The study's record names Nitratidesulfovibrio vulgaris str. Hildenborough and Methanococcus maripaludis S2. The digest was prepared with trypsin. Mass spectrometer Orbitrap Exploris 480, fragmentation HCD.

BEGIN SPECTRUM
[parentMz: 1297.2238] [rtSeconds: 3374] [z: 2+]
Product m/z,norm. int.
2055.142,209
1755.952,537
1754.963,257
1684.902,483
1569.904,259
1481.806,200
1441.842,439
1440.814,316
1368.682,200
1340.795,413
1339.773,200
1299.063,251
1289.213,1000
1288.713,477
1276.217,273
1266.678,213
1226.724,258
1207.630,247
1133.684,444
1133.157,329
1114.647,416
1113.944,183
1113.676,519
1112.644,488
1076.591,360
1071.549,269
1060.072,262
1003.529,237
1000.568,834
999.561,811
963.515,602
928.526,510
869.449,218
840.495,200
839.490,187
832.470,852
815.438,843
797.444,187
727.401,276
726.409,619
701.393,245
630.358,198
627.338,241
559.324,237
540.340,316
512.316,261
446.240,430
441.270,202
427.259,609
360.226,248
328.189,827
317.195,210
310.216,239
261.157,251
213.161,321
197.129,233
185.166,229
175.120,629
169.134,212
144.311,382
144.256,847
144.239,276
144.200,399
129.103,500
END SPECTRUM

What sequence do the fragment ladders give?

The precursor appears at m/z 1297.2238 with charge 2+; its neutral mass is 2592.433 Da.

From a start of water plus a proton (19.018), the y ions read from the C-terminal end:
y1 175.120: +156.102 = R
y3 317.195: +142.075 = a mass that would fit A + A
y4 446.240: +129.045 = E
y5 559.324: +113.084 = L/I
y6 630.358: +71.034 = A
y7 701.393: +71.035 = A
y8 815.438: +114.045 = N
y9 928.526: +113.088 = L/I
y10 999.561: +71.035 = A
y11 1112.644: +113.083 = L/I
y13 1339.773: +227.129 = a gap that could be A + R, or L/I + N, or Q + V
y14 1440.814: +101.041 = T
Going from the last y ion to the whole peptide (MH+): 1152.63 = a gap that this step does not resolve

The b ions, taken from the N-terminus, build up from a proton (1.007):
b2 213.161: +212.154 = a gap that could be L/I + V
b3 328.189: +115.028 = D
b4 427.259: +99.070 = V
b5 540.340: +113.081 = L/I
b(n) 726.409: +186.069 = a gap that could be W, or A + D, or E + G
b(n) 839.490: +113.081 = L/I
b(n) 1481.806: +642.316 = a gap that this step does not resolve

Between the cleavages of b 839.490 and y 1440.814, by the precursor mass: 314.14 = a gap that could be Q + W

What the steps support is [gap 212.154]DVL[gap 186.069]L[gap 314.14]T[gap 227.129]LALNAALE[gap 142.075]R; they leave the rest open. Read L as L or I.

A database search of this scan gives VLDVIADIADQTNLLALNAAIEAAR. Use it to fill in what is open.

212.154: VL, 212.152 by calculation
186.069: AD, 186.064 by calculation
314.14: ADQ, 314.123 by calculation
227.129: NL, 227.127 by calculation
142.075: AA, 142.074 by calculation
The whole peptide comes to 2592.412 Da, against 2592.433 measured.

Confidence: near certain
Interpreted peaks: precursor-17(2+) isotope 1289.21, y8 815.44, y10 isotope 1000.57, b3 328.19, y10 999.56, y1 175.12, b7 726.41, b4 427.26, y17 isotope 1755.95, y9 928.53, y11 1112.64, precursor-17(2+) 1288.71, y4 446.24, b2 213.16, b5 540.34, y14 1440.81, y17 1754.96, y7 701.39, y5 559.32, a2 185.17, y17-17(2+) 869.45, y3 317.20, int LDVI 441.27, b14 1481.81, b13 1368.68, b8 isotope 840.50, y13 1339.77, y6 630.36, b8 839.49